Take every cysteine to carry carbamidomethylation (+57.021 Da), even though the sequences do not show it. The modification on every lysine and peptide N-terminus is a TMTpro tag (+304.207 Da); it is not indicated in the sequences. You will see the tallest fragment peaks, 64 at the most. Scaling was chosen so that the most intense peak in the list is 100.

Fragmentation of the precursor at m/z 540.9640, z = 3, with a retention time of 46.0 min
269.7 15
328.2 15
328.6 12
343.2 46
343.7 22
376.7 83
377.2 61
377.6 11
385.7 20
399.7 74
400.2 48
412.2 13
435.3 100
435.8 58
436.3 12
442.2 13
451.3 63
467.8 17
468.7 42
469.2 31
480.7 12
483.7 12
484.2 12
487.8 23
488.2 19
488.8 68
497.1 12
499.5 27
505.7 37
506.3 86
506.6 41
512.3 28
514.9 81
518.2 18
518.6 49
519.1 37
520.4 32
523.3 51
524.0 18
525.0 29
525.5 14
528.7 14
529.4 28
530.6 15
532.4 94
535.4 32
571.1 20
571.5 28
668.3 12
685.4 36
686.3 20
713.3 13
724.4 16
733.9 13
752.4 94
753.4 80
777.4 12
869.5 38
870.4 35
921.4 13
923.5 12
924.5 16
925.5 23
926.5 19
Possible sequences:
1. HAGDLAPHLTER 99%
Modified residues: only the fixed ones; Molecular formula: C64[13C]7H114N20[15N]2O21; Error: -0.2 ppm; Bond coverage: 7 of 11; From protein: Putative esterase (KY5_3426c, A0A291QAG9); Location: 87-98; Residues whose order the peaks leave open: A2-D4, L9-E11
Marked peaks:
518.2 y4
328.2 y5^2+
752.4 y6
376.7 y6^2+
412.2 y7^2+
468.7 y8^2+
442.2 b1
685.4 b4
343.2 b4^2+
399.7 b5^2+
869.5 b6
435.3 b6^2+
483.7 b7^2+
724.4 b11^2+
686.3 b4 M+1

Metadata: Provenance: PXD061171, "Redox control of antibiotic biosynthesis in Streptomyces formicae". Organism of origin: Streptomyces formicae. Conditions of this sample: material: whole-cell biomass; medium: SFM agar; time: 5 days growth. Enzyme used for proteolysis: trypsin. Spectra from Orbitrap Eclipse, fragmentation method CID. Fragment masses are of low resolution, good to about 0.5 m/z.